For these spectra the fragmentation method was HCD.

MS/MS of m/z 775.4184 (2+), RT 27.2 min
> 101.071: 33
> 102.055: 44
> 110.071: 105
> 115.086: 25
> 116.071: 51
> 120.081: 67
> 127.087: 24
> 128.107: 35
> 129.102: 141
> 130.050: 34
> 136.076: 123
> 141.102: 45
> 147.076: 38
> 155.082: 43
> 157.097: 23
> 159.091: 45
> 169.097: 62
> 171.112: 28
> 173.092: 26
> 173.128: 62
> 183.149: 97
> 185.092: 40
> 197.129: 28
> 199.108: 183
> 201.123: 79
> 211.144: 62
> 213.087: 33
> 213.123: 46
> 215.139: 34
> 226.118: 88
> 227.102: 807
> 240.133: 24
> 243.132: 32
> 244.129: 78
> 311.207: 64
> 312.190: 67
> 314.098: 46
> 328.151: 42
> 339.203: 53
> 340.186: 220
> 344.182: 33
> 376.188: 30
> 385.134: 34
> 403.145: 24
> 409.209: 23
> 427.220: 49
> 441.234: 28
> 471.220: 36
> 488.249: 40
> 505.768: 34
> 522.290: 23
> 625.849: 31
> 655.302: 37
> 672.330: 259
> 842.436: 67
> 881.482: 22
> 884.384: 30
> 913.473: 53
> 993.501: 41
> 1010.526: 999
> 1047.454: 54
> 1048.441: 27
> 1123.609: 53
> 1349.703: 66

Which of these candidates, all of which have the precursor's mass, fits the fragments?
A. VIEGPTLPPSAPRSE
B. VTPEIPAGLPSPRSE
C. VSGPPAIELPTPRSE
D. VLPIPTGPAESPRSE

B.

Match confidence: 99%
Identified fragments: 102.055 imm. E | 130.050 y1-18 | 173.128 a2 | 201.123 b2 | 226.118 int(PAG) | 328.151 int(TPE) | 339.203 int(IPAG) | 340.186 int(PEI) | 409.209 b4-18 | 427.220 b4 | 441.234 int(TPEI) | 471.220 y4-17 | 488.249 y4 | 505.768 y10^2 | 522.290 b5-18 | 655.302 y6-17 | 672.330 y6 | 842.436 y8 | 913.473 y9 | 993.501 y10-17 | 1010.526 y10 | 1123.609 y11 | 1349.703 y13